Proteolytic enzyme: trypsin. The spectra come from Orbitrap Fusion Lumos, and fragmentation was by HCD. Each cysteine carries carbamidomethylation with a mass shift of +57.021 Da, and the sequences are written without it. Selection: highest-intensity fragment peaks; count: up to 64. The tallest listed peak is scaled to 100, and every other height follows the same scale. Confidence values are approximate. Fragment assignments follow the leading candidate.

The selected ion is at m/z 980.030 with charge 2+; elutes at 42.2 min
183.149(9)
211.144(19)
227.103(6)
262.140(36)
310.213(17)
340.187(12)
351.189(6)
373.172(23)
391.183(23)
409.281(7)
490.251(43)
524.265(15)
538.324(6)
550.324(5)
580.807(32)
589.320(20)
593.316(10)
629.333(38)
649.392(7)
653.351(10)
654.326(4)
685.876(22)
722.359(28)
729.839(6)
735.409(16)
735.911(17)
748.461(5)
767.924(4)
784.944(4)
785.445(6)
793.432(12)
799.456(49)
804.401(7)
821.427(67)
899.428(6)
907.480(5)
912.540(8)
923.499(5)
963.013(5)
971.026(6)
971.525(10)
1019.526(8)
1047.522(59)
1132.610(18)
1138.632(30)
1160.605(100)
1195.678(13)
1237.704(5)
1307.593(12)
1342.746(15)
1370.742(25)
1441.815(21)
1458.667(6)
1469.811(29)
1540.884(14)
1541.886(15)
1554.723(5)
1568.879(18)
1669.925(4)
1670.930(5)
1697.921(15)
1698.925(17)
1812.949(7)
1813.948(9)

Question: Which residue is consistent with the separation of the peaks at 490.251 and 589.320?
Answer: Gap 99.069: valine (V), residue mass 99.068.

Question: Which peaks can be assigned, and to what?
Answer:
- internal LP-CO, 183.149
- internal LP, 211.144
- internal PE, 227.103
- y2, 262.140
- internal PLV, 310.213
- internal PEL, 340.187
- b3, 351.189
- y3-H2O, 373.172
- y3, 391.183
- internal PLVV, 409.281
- y4, 490.251
- b9^2, 524.265
- internal PLVVE, 538.324
- internal PELPL, 550.324
- b10^2, 580.807
- y5, 589.320
- b5, 593.316
- b11^2, 629.333
- internal PELPLV, 649.392
- internal PLVVED, 653.351
- b12^2, 685.876
- b6, 722.359
- b13^2, 735.409
- b13^2 iso1, 735.911
- b14^2, 784.944
- b14^2 iso1, 785.445
- a7, 793.432
- y7, 799.456
- b7-NH3, 804.401
- b7, 821.427
- y8, 912.540
- precursor-H2O^2, 971.026
- precursor-NH3^2, 971.525
- a9, 1019.526
- b9, 1047.522
- a10, 1132.610
- y10, 1138.632
- b10, 1160.605
- y11, 1237.704
- a12, 1342.746
- b12, 1370.742
- a13, 1441.815
- b13, 1469.811
- a14, 1540.884
- a14 iso1, 1541.886
- b14, 1568.879
- a15, 1669.925
- a15 iso1, 1670.930
- b15, 1697.921
- b15 iso1, 1698.925
- b16, 1812.949
- b16 iso1, 1813.948

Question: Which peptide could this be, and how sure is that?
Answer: GHRIEEVPELPLVVEDK
How sure: very strong, 99%